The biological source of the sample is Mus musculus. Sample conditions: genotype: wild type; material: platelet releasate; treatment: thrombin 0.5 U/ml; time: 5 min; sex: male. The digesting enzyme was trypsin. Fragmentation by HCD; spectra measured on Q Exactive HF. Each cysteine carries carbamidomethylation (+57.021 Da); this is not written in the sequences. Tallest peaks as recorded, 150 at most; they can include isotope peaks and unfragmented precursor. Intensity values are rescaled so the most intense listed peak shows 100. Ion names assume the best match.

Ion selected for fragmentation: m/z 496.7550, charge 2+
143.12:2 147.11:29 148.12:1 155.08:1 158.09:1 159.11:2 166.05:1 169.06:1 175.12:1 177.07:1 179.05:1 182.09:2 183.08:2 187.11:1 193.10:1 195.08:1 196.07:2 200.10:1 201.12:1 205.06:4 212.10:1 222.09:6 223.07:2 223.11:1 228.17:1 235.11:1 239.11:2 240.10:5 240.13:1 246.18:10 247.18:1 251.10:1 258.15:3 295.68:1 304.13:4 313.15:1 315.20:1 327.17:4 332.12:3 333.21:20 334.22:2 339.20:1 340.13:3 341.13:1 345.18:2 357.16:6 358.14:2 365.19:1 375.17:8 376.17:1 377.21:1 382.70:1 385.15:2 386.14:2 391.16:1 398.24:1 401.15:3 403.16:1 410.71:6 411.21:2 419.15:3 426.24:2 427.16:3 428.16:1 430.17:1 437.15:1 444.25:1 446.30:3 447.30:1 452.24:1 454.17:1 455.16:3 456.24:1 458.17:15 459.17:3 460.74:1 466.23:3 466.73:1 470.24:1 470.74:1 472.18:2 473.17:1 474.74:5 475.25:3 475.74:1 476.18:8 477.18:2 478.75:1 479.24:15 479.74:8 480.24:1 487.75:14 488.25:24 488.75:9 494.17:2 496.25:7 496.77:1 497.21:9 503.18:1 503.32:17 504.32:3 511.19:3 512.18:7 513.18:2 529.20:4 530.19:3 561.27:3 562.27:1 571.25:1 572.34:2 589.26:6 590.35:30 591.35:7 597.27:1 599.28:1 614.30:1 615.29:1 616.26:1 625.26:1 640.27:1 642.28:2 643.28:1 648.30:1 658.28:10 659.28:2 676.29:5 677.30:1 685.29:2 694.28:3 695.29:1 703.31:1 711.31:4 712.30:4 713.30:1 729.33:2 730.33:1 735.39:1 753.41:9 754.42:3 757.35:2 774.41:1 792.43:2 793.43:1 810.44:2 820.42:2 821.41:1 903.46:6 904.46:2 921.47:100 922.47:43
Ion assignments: {"147.11": "y_1", "148.12": "y_1 isotope", "155.08": "a_2", "159.11": "internal SV-CO", "166.05": "b_2-NH3", "169.06": "internal Q(-nh3)G", "183.08": "b_2", "187.11": "internal SV", "201.12": "internal LS", "212.10": "a_3", "222.09": "b_3-H2O", "223.07": "b_3-NH3", "223.11": "internal YS-CO", "228.17": "y_2-H2O", "240.10": "b_3", "240.13": "internal SGL-H2O", "246.18": "y_2", "247.18": "y_2 isotope", "251.10": "internal YS", "258.15": "internal SGL", "295.68": "y_6++", "315.20": "y_3-H2O", "332.12": "internal Q(-nh3)GY", "333.21": "y_3", "334.22": "y_3 isotope", "345.18": "internal SGLS", "375.17": "a_4", "376.17": "a_4 isotope", "377.21": "y_7++", "385.15": "b_4-H2O", "386.14": "b_4-NH3", "403.16": "b_4", "419.15": "internal Q(-nh3)GYS", "446.30": "y_4", "447.30": "y_4 isotope", "452.24": "y_9-H2O++", "472.18": "b_5-H2O", "473.17": "b_5-NH3", "487.75": "prec-H2O++", "488.25": "prec-NH3++", "488.75": "prec-NH3++ isotope", "503.32": "y_5", "504.32": "y_5 isotope", "529.20": "b_6-H2O", "530.19": "b_6-NH3", "572.34": "y_6-H2O", "590.35": "y_6", "591.35": "y_6 isotope", "642.28": "b_7-H2O", "643.28": "b_7-H2O isotope", "753.41": "y_7", "754.42": "y_7 isotope", "792.43": "y_8-H2O", "793.43": "y_8-H2O isotope", "810.44": "y_8", "903.46": "y_9-H2O", "904.46": "y_9-H2O isotope", "921.47": "y_9", "922.47": "y_9 isotope"}
Candidates:
- AQ(-nh3)GYSGLSVK 0.75